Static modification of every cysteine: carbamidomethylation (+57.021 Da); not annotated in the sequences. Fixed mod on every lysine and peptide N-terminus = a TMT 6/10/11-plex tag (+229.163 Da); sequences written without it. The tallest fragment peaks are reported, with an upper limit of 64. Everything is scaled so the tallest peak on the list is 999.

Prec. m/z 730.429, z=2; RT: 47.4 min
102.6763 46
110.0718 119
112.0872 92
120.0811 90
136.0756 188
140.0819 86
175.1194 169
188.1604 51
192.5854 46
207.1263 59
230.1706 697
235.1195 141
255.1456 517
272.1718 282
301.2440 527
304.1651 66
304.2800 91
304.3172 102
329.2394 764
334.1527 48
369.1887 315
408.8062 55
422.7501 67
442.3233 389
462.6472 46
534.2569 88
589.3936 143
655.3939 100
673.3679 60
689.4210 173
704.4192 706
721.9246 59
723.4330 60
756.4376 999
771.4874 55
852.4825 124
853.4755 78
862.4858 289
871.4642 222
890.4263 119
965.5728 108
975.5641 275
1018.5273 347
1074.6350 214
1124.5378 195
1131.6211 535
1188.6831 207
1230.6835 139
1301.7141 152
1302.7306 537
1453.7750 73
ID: VLFDTGLVNPR [firm, 99%]
Chemical formula: C64[13C]4H111N16[15N]O18
Matched intensity: 71%
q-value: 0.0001
Residues the ladder does not order: none
Ions assigned: 112.0872 imm(R-NH3), 120.0811 imm(F), 175.1194 y1, 230.1706 tag ion, 255.1456 y2-NH3, 272.1718 y2, 301.2440 a1, 329.2394 b1, 369.1887 y3-NH3, 442.3233 b2, 589.3936 b3, 655.3939 y6, 704.4192 b4, 756.4376 y7, 862.4858 b6, 871.4642 y8, 975.5641 b7, 1018.5273 y9, 1074.6350 b8, 1131.6211 y10, 1188.6831 b9

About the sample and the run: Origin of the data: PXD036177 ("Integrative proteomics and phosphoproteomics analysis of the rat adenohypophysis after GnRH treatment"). Species sampled: Rattus norvegicus. Experimental condition: material: adenohypophysis; multiplexed conditions: negative control and GnRH (gonadorelin) treated. The digestion used trypsin. The mass spectrometer used was Q Exactive HF, with HCD as the fragmentation method.